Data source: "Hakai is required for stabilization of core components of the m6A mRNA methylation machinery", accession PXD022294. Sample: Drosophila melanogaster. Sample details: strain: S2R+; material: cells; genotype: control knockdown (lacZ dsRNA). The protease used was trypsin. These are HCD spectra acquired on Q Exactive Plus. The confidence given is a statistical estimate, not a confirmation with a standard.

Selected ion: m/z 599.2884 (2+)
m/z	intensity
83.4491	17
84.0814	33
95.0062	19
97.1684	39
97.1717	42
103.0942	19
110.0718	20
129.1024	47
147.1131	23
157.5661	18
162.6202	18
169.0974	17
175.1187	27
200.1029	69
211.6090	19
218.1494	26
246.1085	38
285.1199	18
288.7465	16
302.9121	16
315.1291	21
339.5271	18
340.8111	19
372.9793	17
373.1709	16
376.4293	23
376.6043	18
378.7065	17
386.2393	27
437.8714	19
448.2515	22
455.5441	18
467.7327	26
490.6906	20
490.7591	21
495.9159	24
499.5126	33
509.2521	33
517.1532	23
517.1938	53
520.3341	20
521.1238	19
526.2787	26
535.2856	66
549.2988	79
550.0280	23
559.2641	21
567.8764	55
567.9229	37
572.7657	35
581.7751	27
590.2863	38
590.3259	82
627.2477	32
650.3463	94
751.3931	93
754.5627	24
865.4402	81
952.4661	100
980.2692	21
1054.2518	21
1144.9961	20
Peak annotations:
175.1187 → y1
448.2515 → y4
549.2988 → y5
650.3463 → y6
751.3931 → y7
865.4402 → y8
952.4661 → y9
246.1085 → b3
467.7327 → y9-H2O++
315.1291 → b4-H2O
590.2863 → prec-H2O++
Suggested sequence: SGTSNTTTTTAR, 99%
PTMs: none
Molecular formula: C45H80N16O22
Calculated monoisotopic mass: 1196.5633 Da
Measured neutral mass: 1196.562 Da